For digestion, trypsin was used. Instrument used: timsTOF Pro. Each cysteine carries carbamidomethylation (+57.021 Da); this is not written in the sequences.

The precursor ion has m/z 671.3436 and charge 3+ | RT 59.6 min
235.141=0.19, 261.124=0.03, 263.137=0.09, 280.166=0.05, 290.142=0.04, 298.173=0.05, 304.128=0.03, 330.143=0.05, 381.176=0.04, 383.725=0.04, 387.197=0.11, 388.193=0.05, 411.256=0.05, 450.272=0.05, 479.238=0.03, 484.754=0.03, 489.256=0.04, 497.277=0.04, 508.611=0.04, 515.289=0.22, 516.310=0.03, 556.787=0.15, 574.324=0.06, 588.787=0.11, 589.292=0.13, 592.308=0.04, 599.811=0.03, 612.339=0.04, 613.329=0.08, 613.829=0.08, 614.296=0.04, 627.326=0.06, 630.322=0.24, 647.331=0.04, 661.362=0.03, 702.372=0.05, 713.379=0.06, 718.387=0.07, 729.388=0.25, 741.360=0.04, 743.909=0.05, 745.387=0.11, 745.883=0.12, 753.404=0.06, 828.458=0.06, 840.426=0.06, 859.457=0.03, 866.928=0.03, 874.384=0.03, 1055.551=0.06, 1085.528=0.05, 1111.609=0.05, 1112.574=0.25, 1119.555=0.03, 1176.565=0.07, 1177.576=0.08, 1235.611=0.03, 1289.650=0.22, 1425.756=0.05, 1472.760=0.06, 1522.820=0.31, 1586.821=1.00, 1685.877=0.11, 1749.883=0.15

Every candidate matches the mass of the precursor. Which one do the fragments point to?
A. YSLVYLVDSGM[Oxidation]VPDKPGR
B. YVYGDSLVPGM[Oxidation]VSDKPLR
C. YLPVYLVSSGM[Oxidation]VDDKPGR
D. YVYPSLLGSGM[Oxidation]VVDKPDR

Answer: D

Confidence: high, 99%
Fragment ions:
235.141	a(2)
261.124	int(YP)
263.137	b(2)
280.166	int(PSL-H2O)
290.142	y(2)
298.173	int(PSL)
387.197	y(3)
479.238	y(8)-H2O²⁺
497.277	y(4)-H2O
515.289	y(4)
556.787	y(11)-CH4SO²⁺
588.787	y(11)²⁺
589.292	y(11)²⁺ isotope
630.322	y(5)
729.388	y(6)
745.387	y(14)²⁺
745.883	y(14)²⁺ isotope
828.458	y(7)
866.928	y(16)-NH3²⁺
1055.551	y(10)-CH4SO
1112.574	y(11)-CH4SO
1119.555	y(10)
1176.565	y(11)
1177.576	y(11) isotope
1289.650	y(12)
1522.820	y(15)-CH4SO
1586.821	y(15)
1685.877	y(16)-CH4SO
1749.883	y(16)